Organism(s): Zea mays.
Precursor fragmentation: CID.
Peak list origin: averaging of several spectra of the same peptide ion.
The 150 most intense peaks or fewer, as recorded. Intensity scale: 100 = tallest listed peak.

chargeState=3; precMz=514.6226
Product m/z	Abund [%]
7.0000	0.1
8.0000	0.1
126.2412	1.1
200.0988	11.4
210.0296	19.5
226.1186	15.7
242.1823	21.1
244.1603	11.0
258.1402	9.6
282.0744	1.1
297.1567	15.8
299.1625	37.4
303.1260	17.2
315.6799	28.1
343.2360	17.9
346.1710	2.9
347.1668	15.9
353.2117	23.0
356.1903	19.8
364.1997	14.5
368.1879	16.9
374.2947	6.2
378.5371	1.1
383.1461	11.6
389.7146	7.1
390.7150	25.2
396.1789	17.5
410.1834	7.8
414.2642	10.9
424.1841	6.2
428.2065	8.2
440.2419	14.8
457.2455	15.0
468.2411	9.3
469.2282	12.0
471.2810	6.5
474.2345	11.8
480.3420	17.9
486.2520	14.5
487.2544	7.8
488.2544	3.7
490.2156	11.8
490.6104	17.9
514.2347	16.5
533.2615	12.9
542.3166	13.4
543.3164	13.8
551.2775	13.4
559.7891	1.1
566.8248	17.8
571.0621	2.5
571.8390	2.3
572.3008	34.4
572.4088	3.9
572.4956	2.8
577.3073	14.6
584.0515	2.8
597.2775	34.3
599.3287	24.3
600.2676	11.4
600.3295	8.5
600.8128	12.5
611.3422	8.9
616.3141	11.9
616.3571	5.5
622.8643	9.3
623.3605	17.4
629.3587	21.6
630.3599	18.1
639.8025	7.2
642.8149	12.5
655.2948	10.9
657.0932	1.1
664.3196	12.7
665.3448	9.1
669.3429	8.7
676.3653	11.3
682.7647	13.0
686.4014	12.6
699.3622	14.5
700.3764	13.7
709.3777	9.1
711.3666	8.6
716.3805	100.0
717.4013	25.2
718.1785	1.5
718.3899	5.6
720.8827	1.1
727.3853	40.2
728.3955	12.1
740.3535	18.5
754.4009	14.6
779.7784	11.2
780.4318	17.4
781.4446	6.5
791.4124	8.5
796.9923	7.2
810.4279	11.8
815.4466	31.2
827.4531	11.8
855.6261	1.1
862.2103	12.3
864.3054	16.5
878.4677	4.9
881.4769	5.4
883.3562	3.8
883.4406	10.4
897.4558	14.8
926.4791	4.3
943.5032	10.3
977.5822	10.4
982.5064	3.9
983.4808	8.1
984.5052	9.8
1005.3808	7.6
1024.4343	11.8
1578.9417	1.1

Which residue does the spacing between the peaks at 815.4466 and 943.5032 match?
Delta = 128.0566; match: glutamine (Q) (residue mass 128.0586).

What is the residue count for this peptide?
Residue count: 14.

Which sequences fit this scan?
  LKEDLQVSSQAVPK	secure, 99%

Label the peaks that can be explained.
242.1823 [b2]; 244.1603 [y2]; 299.1625 [int. QAV]; 303.1260 [int. SSQ]; 353.2117 [b3-18]; 364.1997 [b6(2+)]; 414.2642 [y4]; 457.2455 [b8(2+)]; 468.2411 [b4-18]; 486.2520 [b4]; 487.2544 [b4+i]; 488.2544 [b4+2i]; 542.3166 [y5]; 577.3073 [y11-18(2+)]; 599.3287 [b5]; 600.3295 [b5+i]; 611.3422 [y6-18]; 699.3622 [y7-17]; 709.3777 [b6-18]; 716.3805 [y7]; 727.3853 [b6]; 728.3955 [b6+i]; 815.4466 [y8]; 926.4791 [y9-17]; 943.5032 [y9]; 982.5064 [b9-18]; 983.4808 [b9-17]